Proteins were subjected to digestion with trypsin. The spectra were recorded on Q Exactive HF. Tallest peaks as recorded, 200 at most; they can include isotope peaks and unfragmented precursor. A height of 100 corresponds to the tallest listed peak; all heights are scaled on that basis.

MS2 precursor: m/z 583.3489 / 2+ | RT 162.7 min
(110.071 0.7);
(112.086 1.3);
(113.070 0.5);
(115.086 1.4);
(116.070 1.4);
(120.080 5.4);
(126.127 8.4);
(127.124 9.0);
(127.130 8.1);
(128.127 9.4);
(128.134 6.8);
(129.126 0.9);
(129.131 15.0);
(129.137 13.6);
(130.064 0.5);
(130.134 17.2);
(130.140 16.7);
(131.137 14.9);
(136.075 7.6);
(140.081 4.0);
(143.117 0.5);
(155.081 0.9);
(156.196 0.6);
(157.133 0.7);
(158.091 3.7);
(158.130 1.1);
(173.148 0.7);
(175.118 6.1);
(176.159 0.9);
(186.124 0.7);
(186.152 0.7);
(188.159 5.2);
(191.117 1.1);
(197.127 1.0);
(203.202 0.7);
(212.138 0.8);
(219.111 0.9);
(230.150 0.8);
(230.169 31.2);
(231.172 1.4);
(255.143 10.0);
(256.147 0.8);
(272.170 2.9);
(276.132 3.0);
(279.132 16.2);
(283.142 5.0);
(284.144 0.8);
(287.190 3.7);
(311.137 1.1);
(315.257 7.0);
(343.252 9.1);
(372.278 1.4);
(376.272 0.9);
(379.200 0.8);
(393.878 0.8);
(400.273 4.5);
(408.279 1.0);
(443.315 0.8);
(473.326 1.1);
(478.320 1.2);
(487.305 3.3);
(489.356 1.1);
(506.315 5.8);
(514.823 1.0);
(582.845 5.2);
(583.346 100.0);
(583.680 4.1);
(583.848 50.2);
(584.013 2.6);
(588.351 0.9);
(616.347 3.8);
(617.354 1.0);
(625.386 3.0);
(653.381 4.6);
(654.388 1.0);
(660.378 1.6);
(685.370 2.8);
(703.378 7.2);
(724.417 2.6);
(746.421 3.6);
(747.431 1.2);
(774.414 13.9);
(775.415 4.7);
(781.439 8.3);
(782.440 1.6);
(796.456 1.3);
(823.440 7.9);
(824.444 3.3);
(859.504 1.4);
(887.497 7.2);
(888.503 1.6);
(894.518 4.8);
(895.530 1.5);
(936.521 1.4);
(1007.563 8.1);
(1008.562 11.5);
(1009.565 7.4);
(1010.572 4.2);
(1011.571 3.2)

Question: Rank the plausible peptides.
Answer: (tmt)-IYFAGLPR
ID confidence: 99%

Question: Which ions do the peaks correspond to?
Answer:
175.118 y1
272.170 y2
660.378 y6
823.440 y7
343.252 b1
506.315 b2
653.381 b3
724.417 b4
781.439 b5
894.518 b6
158.091 y1-NH3
255.143 y2-NH3
315.257 a1
478.320 a2
625.386 a3
583.346 prec²⁺
276.132 internal FAG
112.086 imm(R-NH3)
120.080 imm(F)
136.075 imm(Y)
230.169 cleaved tag
126.127 reporter
127.124 reporter
127.130 reporter
128.127 reporter
128.134 reporter
129.126 reporter
129.131 reporter
129.137 reporter
130.134 reporter
130.140 reporter
131.137 reporter
231.172 cleaved tag M+1
256.147 y2-NH3 M+1
583.848 prec²⁺ M+1
654.388 b3 M+1
782.440 b5 M+1
824.444 y7 M+1
895.530 b6 M+1

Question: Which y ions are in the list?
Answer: y1, y2, y6 and y7.

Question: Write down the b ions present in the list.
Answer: b1, b2, b3, b4, b5 and b6.

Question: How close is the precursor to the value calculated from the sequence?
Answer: By calculation the m/z is 583.3502, which means an error of -2.2 ppm.